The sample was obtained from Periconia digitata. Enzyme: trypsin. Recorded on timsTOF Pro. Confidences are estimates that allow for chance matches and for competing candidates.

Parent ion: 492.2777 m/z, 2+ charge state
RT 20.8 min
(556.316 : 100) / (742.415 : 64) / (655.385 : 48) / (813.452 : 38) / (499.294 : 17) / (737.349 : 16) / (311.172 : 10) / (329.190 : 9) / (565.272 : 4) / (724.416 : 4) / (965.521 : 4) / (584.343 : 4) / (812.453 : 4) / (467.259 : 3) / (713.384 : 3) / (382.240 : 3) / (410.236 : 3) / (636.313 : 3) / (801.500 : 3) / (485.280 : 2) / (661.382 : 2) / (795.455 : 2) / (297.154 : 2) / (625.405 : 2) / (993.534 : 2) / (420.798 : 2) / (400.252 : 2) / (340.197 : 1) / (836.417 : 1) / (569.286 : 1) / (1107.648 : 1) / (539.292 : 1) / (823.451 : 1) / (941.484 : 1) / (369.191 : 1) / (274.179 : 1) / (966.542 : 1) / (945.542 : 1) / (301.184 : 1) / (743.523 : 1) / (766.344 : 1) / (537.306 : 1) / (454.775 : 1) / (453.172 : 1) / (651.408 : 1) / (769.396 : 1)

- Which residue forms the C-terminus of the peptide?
  Residue: arginine (R).

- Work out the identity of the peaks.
  b4-H2O+ at 311.172 | y3+ at 329.190 | b5-H2O+ at 410.236 | b6-H2O+ at 467.259 | y5+ at 499.294 | y6-NH3+ at 539.292 | y6+ at 556.316 | y8+ at 742.415 | y9+ at 813.452

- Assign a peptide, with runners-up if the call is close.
  GLASVGGLPGR, 99%

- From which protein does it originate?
  Zn-dependent exopeptidase (PDIGIT_LOCUS15727, A0A9W4UVA9), residues 664 to 674.

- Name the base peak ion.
  It is y6+ at m/z 556.316: the last 6 residues (GGLPGR), charge 1+.